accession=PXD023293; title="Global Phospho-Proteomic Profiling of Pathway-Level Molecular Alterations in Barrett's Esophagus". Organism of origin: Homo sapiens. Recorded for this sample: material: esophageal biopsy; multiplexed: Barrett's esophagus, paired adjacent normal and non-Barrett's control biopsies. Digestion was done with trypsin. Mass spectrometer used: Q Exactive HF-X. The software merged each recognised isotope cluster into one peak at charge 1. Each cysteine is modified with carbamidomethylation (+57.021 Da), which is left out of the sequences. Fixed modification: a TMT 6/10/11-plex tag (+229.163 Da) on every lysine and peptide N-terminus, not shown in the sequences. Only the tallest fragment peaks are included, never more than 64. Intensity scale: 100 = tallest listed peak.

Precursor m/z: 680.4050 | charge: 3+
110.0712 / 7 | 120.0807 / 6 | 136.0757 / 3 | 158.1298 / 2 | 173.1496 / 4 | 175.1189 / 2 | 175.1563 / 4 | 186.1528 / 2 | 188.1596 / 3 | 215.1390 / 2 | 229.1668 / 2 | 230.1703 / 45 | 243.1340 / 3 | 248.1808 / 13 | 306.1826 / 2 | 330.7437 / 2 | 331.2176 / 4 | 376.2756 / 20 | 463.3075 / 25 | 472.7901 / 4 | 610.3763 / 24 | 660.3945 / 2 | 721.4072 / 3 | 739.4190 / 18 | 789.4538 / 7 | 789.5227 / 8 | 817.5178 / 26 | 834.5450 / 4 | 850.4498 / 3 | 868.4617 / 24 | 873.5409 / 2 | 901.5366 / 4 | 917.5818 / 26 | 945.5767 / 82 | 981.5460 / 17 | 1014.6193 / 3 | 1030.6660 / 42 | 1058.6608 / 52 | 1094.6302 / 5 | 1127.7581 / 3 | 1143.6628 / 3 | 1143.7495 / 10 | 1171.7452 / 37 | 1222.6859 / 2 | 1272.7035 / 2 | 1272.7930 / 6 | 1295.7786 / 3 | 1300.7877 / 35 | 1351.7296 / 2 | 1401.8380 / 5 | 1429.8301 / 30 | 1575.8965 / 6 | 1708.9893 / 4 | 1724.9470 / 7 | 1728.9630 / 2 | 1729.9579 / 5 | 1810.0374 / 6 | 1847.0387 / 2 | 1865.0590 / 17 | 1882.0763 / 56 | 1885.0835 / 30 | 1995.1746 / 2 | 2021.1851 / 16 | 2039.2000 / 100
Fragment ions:
120.08  immonium F
215.14  internal LE-CO
230.17  tag ion
243.13  internal LE
331.22  b1
376.28  y1
463.31  y2
610.38  y3
721.41  y4-H2O
739.42  y4
789.52  a3
817.52  b3
850.45  y5-H2O
868.46  y5
917.58  a4
945.58  b4
981.55  y6
1030.67  a5
1058.66  b5
1094.63  y7
1143.75  a6
1171.75  b6
1222.69  y8
1272.79  a7
1300.79  b7
1351.73  y9
1401.84  a8
1429.83  b8
1708.99  y10
2039.20  prec
Likeliest peptide: TKEQILEEFSK [almost certain]
Modifications: only the fixed ones; Formula: C84[13C]12H158N17[15N]3O27; Intensity explained: 74%; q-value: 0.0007; From protein: Heterogeneous nuclear ribonucleoprotein Q (SYNCRIP, O60506); Taxon: Homo sapiens; Observed mass: 2038.193 Da; Order taken from the database: none